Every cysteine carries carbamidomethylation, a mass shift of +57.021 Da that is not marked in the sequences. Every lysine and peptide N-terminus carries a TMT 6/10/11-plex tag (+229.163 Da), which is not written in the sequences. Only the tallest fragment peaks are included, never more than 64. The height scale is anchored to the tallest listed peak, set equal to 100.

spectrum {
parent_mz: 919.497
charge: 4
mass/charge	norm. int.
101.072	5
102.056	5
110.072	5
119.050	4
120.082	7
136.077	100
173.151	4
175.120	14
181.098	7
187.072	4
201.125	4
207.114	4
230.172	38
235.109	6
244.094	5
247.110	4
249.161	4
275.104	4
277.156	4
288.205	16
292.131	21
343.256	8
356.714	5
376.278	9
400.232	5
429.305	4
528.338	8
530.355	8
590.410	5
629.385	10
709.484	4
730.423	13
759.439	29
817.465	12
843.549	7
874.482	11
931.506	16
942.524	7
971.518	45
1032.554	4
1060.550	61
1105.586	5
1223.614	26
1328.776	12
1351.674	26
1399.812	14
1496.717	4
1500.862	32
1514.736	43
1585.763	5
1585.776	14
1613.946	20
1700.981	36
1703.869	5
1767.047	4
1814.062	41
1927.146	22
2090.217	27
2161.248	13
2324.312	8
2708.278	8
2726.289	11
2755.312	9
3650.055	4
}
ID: IGQTTSGGEYQYAYLISLTAKPDGTALELR
Estimated probability: 99%
Competing matches: none
Theoretical neutral mass: 3673.9609 Da | Intensity explained: 85% | Backbone bonds with an ion: 22 of 29 | Observed mass: 3673.959 Da | Order not fixed by the main ion series: G2-Q3, T5-S6, P22-D23, G24-E28
Peaks accounted for:
101.072	immonium Q
102.056	immonium E
136.077	immonium Y
175.120	y1
187.072	internal GE
201.125	internal IS
207.114	internal YA-CO
230.172	intact tag
235.109	internal YA
244.094	internal GGE
249.161	internal YL-CO
277.156	internal YL
288.205	y2
292.131	internal YQ
343.256	b1
429.305	internal AK
528.338	b3
530.355	internal TAK
629.385	b4
759.439	y7
817.465	b6
874.482	b7
931.506	b8
971.518	y9
1032.554	a9
1060.550	b9
1223.614	b10
1328.776	y10
1351.674	b11
1399.812	y11
1496.717	b12-H2O
1500.862	y12
1514.736	b12
1585.776	b13
1613.946	y13
1700.981	y14
1814.062	y15
1927.146	y16
2090.217	y17
2161.248	y18
2324.312	y19

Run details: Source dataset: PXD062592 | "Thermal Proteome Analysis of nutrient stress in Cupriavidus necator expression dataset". Organism(s): Cupriavidus necator H16. Sample details: strain: H16; material: cells. enzyme=trypsin. Tandem mass spectra were obtained on Q Exactive. Peaks come from MaxQuant's processed lists, in which most multiply charged fragments are given as 1+.